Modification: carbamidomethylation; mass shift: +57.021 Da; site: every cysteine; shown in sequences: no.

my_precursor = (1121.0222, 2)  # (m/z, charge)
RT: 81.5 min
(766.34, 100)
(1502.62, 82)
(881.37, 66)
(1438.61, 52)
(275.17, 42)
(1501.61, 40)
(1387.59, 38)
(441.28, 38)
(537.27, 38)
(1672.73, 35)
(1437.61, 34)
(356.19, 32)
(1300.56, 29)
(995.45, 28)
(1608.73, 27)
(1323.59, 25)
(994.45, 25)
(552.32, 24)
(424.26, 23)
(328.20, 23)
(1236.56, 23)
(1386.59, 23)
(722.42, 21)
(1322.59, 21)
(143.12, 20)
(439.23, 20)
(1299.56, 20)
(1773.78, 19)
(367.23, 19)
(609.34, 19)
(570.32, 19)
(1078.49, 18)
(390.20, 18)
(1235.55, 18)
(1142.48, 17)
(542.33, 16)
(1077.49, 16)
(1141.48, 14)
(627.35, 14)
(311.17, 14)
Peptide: GLAGGLTGLN[Deamidated]SSAM[Oxidation]IDGGDFDGAK (prob. 95%)
Modifications: deamidation on N10 and oxidation on M14
Chemical formula: C93H149N25O37S
Share of listed intensity explained: 73%
Backbone bonds with an ion: 13 of 23
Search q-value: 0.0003
Precursor neutral mass: 2240.030 Da
Assignments: 766.34 = y8; 881.37 = y9; 1438.61 = y15-64 isotope; 275.17 = y3; 1501.61 = y15; 537.27 = y5; 1437.61 = y15-64; 356.19 = b5; 1300.56 = y13 isotope; 995.45 = y10 isotope; 1323.59 = y14-64 isotope; 994.45 = y10; 552.32 = b7-18; 328.20 = a5; 1236.56 = y13-64 isotope; 1386.59 = y14; 722.42 = b9-18; 1322.59 = y14-64; 143.12 = a2; 1299.56 = y13; 609.34 = b8-18; 570.32 = b7; 1078.49 = y11-64 isotope; 390.20 = y4; 1235.55 = y13-64; 1142.48 = y11 isotope; 542.33 = a7; 1077.49 = y11-64; 1141.48 = y11; 627.35 = b8

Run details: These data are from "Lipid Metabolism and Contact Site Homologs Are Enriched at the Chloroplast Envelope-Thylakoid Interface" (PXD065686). The origin of the sample is Lathyrus oleraceus. Experimental condition: material: chloroplast membrane fraction; extract: sucrose gradient membrane fraction, in-gel tryptic digest. For digestion, trypsin was used. Measured on Orbitrap Eclipse.